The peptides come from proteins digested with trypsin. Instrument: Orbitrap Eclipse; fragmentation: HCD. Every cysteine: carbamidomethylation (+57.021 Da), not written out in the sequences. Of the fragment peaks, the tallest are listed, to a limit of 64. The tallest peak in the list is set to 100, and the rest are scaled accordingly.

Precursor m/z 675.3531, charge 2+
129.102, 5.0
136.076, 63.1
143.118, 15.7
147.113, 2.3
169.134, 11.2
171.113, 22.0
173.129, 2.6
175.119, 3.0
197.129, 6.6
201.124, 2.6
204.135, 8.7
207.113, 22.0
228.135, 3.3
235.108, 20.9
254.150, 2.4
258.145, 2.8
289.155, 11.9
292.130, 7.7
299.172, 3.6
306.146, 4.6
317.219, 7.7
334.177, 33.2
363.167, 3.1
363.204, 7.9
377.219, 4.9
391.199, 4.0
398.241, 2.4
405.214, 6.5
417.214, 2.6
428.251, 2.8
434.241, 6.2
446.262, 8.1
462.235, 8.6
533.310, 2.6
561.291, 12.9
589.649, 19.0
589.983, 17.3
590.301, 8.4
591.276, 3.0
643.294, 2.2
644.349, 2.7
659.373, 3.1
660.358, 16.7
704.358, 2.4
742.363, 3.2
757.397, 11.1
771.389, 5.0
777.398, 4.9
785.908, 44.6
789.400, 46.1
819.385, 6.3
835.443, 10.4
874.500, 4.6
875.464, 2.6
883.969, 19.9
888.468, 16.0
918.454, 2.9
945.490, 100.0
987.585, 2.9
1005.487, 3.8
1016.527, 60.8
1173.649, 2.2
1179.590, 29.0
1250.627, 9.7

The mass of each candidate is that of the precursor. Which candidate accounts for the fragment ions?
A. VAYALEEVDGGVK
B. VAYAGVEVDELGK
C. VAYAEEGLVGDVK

Option: B; peptide: VAYAGVEVDELGK.

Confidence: very strong, 99%
Assigned peaks: y1+ (147.11), y2+ (204.14), y3+ (317.22), y4+ (446.26), y5+ (561.29), y6+ (660.36), y8+ (888.47), y9+ (945.49), y10+ (1016.53), y11+ (1179.59), y11++ (590.30), y12+ (1250.63), b2+ (171.11), b3+ (334.18), b4+ (405.21), b5+ (462.24), y1-H2O+ (129.10), y4-H2O+ (428.25), a2+ (143.12), a4+ (377.22), a5+ (434.24), internal AY-CO (207.11), internal AGV (228.14), internal AY (235.11), internal YAG (292.13), internal AYA (306.15), internal AYAG (363.17), internal YAGV (391.20), imm. Y (136.08)